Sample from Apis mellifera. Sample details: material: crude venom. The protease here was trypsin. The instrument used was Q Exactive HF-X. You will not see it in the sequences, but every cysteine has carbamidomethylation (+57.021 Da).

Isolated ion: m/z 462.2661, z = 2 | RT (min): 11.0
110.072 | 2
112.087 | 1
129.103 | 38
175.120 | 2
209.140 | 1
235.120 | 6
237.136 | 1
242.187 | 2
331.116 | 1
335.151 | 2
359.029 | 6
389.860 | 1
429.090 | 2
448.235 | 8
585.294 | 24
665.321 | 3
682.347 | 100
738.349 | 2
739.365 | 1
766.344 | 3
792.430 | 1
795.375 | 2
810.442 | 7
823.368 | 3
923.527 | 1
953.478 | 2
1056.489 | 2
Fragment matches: y1+ +R at 175.12, y2+ +C at 335.15, y3+ +I at 448.24, y4+ +H at 585.29, y5+ +P at 682.35, y6+ +K at 810.44, b2+ +IK at 242.19, y5-NH3+ at 665.32, parent+ at 923.53, PH internal at 235.12, Imm-H at 110.07, Imm-R-NH3 at 112.09
Peptide candidates:
- IKPHICR (99%)
PTMs: only the fixed ones | Elemental formula: C40H70N14O9S | Calculated mass: 922.5171 Da | Explained intensity: 70% | Bonds covered: 6 of 6 | Measured neutral mass: 922.518 Da | Order not fixed by the main ion series: none